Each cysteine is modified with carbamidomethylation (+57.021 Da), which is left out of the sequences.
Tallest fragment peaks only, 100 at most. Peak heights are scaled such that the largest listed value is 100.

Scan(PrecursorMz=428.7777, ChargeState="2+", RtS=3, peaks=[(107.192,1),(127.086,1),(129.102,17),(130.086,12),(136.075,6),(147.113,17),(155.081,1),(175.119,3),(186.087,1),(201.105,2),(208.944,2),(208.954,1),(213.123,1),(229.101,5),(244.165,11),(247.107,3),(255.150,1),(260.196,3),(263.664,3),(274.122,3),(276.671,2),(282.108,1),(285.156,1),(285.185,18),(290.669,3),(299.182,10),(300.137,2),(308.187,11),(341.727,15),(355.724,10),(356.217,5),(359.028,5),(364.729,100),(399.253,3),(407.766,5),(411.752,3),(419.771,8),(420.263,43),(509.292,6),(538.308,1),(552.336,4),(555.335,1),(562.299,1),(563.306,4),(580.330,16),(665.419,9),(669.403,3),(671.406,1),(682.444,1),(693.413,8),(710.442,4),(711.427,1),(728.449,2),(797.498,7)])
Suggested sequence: RRVNALK
Confidence: moderate, 80%
Annotated peaks: y1-H2O = 129.102, y1-NH3 = 130.086, y1 = 147.113, b4-NH3++ = 255.150, y2 = 260.196, b4++ = 263.664, internal VNA = 285.156, b5-NH3++ = 290.669, b5++ = 299.182, b6++ = 355.724, prec-H2O++ = 419.771, prec-NH3++ = 420.263, b4-NH3 = 509.292, b5-NH3 = 580.330, a6 = 682.444, b6-NH3 = 693.413, b6 = 710.442

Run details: The sample analysed here came from Homo sapiens. Sample details: material: right atrium biopsy; clinical group: mitral valve regurgitation; fraction: 2. Digest: trypsin. The instrument was Q Exactive, and the fragmentation method was HCD.